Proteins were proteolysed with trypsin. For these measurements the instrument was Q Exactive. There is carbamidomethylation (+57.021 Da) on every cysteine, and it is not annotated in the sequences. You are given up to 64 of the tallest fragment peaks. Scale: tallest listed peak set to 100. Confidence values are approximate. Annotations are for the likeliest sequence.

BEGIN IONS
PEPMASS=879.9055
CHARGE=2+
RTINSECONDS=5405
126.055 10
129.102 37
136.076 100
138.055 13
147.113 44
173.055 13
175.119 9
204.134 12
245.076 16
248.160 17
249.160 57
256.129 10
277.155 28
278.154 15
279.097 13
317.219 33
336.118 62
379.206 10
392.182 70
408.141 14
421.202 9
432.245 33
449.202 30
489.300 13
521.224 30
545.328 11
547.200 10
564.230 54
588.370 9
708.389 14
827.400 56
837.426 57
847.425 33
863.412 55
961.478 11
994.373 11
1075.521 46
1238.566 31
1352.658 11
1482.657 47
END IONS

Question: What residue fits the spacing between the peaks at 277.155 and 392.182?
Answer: For a gap of 115.027, the match is aspartate (D), with residue mass 115.027.

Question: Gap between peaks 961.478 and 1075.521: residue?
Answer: The two peaks differ by 114.043; this matches asparagine (N), residue mass 114.043.

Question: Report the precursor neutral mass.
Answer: First m/z − 1.00728, then × 2: 1757.796 Da.

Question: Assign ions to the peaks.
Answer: 147.113 (y1 +K), 248.160 (y2 +T), 489.300 (y4 +QI), 588.370 (y5 +V), 961.478 (y8 +DEE), 1075.521 (y9 +N), 1482.657 (y12 +DEY), 277.155 (b2 +IY), 392.182 (b3 +D), 521.224 (b4 +E), 129.102 (y1-H2O), 249.160 (a2), 245.076 (DE internal), 279.097 (YD internal), 408.141 (YDE internal), 136.076 (imm(Y))

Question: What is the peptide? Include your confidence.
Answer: IYDEYNDEEVQITK 0.99

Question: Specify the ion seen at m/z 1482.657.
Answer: At m/z 1482.657: y12, corresponding to the last 12 residues (DEYNDEEVQITK), charge 1+.

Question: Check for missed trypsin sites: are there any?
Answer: There are none.